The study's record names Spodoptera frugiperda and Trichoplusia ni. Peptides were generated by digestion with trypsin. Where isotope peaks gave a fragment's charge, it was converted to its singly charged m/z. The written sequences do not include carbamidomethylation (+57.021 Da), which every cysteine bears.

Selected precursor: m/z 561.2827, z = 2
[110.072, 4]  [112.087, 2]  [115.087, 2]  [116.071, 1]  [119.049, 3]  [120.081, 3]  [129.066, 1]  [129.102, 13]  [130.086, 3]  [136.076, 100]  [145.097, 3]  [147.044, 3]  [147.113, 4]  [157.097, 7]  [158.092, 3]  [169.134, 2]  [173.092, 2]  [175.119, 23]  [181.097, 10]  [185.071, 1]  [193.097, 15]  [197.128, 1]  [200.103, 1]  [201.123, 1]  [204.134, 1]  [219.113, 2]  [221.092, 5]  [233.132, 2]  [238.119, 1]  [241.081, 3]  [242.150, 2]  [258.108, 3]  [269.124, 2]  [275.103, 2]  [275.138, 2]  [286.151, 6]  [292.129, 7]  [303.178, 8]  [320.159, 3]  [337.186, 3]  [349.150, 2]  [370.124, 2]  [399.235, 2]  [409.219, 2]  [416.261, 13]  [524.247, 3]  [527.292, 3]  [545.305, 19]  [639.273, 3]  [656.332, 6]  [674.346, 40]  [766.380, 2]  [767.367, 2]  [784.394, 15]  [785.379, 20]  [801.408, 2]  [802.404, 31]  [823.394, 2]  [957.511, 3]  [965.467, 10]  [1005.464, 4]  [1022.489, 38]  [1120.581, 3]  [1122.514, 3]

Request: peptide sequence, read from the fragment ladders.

The precursor ion at m/z 561.2827 carries charge 2+, so its neutral mass is 1120.551 Da.

Start at 19.018 (water plus a proton) and follow the y series from the C-terminus:
y1 175.119: +156.101 = R
y2 303.178: +128.059 = Q
y3 416.261: +113.083 = L/I
y4 545.305: +129.044 = E
y5 674.346: +129.041 = E
y6 802.404: +128.058 = Q
y7 965.467: +163.063 = Y
y8 1022.489: +57.022 = G
From the end of the y ladder to the whole peptide (MH+): 99.07 = V

Beginning at a proton (1.007), read the b ions from the N-terminus:
b(n) 157.097: +156.090 = a gap, perhaps R, or G + V
b(n) 320.159: +163.062 = Y

Record: peptide VGYQEELQR, matched; mass 1120.551 Da, calculated. The steps do not tell L from I, so the letters chosen there are not shown by the ladders.

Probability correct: 99%
Fragment annotation:
112.087  imm(R-17)
129.102  a_2
136.076  imm(Y)
157.097  b_2
158.092  y_1-17
175.119  y_1
193.097  int(GY-28)
221.092  int(GY)
242.150  int(LQ)
258.108  int(QE)
286.151  y_2-17
292.129  int(YQ)
303.178  y_2
320.159  b_3
349.150  int(GYQ)
399.235  y_3-17
416.261  y_3
527.292  y_4-18
545.305  y_4
656.332  y_5-18
674.346  y_5
784.394  y_6-18
785.379  y_6-17
802.404  y_6
965.467  y_7
1005.464  y_8-17
1022.489  y_8